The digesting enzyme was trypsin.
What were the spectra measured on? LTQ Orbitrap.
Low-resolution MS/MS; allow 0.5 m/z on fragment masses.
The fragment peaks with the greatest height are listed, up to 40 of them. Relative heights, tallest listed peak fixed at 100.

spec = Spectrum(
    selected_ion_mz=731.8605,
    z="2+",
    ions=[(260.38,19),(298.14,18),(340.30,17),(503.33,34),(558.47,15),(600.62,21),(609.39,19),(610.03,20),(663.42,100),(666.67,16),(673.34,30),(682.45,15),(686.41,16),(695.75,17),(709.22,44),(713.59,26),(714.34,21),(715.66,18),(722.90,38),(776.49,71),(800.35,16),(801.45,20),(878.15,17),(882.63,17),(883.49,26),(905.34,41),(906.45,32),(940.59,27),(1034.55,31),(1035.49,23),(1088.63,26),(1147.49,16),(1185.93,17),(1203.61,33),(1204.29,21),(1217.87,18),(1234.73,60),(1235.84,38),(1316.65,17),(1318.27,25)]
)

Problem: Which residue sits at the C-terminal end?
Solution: Residue: lysine (K).

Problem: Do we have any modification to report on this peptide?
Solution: Yes; carbamidomethylation on C8.

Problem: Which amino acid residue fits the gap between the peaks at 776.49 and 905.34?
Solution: A residue mass of 129.04, that of glutamate (E), matches the observed gap of 128.85.

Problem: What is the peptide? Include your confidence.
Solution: VESLEELC[+57.0215]QDLK
Match confidence: confident

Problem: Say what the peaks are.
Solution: 260.38 -> y2 +LK, 503.33 -> y4 +QD, 663.42 -> y5 +C[+57.0215], 776.49 -> y6 +L, 905.34 -> y7 +E, 1034.55 -> y8 +E, 1234.73 -> y10 +SL, 682.45 -> y11^2+ +E, 558.47 -> b5, 800.35 -> b7 +EL, 1088.63 -> b9 +C[+57.0215]Q, 1203.61 -> b10 +D, 1316.65 -> b11 +L, 298.14 -> b3-18, 722.90 -> prec-18^2+, 1035.49 -> y8 M+1, 1235.84 -> y10 M+1

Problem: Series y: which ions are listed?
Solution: y2, y4, y5, y6, y7, y8, y10 and y11.

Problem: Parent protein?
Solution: Trans-Golgi network-localized SYP41-interacting protein 1 (TNO1, F4I9A2), residues 1397 to 1408; number of other genes with the same peptide: 3.

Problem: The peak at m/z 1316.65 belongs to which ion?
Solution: m/z 1316.65: b11, the first 11 residues (VESLEELCQDL), charge 1+.

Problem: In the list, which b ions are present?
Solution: b5, b7, b9, b10 and b11.